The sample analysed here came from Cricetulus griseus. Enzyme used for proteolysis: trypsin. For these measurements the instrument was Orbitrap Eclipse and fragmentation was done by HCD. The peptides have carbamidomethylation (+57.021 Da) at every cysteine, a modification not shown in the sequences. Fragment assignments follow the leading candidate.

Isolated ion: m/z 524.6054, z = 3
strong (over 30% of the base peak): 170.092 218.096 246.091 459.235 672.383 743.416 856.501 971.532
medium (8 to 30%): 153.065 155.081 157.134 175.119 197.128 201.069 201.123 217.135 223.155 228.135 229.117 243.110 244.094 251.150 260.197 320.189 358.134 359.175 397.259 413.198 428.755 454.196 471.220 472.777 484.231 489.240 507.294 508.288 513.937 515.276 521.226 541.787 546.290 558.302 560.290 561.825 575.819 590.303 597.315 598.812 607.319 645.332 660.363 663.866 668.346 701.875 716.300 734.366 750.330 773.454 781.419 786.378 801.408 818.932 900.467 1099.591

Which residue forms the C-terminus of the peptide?
Lysine [K].

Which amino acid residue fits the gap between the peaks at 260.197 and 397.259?
Gap 137.062: histidine (H), residue mass 137.059.

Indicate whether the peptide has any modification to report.
No, nothing to report.

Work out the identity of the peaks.
260.197: y2 +IK, 397.259: y3 +H, 672.383: y5 +FQ, 743.416: y6 +A, 856.501: y7 +L, 428.755: y7 2+, 971.532: y8 +D, 1099.591: y9 +Q, 607.319: y10 2+ +N, 663.866: y11 2+ +L, 246.091: b2 +NM, 359.175: b3 +L, 716.300: b6 +NQD, 508.288: y4-NH3, 541.787: y9-NH3 2+, 598.812: y10-NH3 2+, 218.096: a2, 358.134: int NQD, 471.220: int LNQD, 484.231: int AFQH

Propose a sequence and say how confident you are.
NMLNQDLAFQHIK (99%)